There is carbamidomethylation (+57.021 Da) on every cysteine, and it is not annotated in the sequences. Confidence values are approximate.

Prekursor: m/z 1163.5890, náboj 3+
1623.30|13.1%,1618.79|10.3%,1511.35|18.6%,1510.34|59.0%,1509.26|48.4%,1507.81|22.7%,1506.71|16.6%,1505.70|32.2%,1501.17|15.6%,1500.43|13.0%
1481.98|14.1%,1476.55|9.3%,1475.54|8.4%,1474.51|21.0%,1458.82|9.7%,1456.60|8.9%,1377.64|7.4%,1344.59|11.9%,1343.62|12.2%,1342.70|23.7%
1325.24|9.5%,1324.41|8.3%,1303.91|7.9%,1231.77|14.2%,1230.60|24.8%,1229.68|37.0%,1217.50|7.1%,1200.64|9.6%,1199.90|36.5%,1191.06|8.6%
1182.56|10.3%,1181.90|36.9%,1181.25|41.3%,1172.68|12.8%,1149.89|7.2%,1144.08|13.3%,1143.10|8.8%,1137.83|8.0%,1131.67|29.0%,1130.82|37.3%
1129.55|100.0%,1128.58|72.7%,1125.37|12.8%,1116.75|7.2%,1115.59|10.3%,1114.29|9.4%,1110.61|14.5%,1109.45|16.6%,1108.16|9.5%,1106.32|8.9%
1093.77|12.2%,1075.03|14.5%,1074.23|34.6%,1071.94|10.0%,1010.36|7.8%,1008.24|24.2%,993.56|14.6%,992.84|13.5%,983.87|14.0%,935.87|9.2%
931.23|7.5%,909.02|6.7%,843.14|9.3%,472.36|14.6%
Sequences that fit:
1. DNADIKDSIHSFMPIGEIYLTPSVEMIPEVK - 90%
Formula: C156H246N36O50S2 | Monoisotopic mass: 3487.7255 Da | Mass error: +5.6 ppm | Share of listed intensity explained: 44% | Cleavages seen: 10 of 30 | Taxon: Eubacterium limosum | Measured neutral mass: 3487.745 Da
Marked peaks: 472.36 [y4+], 843.14 [b15++], 935.87 [b17++], 992.84 [b18++], 1008.24 [y18++], 1074.23 [b19++], 1109.45 [b10+], 1110.61 [b10+ M+1], 1125.37 [y30+++], 1128.58 [y10+], 1130.82 [b20++], 1181.25 [b21++], 1191.06 [y21++], 1229.68 [y11+ or b22++], 1342.70 [y12+], 1456.60 [b13-H2O+], 1474.51 [b13+], 1475.54 [b13+ M+1], 1500.43 [b27-H2O++], 1505.70 [y13+], 1506.71 [y13+ M+1], 1509.26 [b27++], 1618.79 [y14+]

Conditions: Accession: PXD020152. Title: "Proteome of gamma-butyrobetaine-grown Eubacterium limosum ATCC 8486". Organism(s): Eubacterium limosum. Experimental condition: strain: ATCC 8486; genome: CP019962.1; material: cells; treatment: gamma-butyrobetaine as growth substrate; dose: 50 mM; medium: defined anaerobic low salt medium. Enzymatic digestion was performed using trypsin. Instrument used: Orbitrap Fusion. Fragment m/z values are accurate only to about 0.5.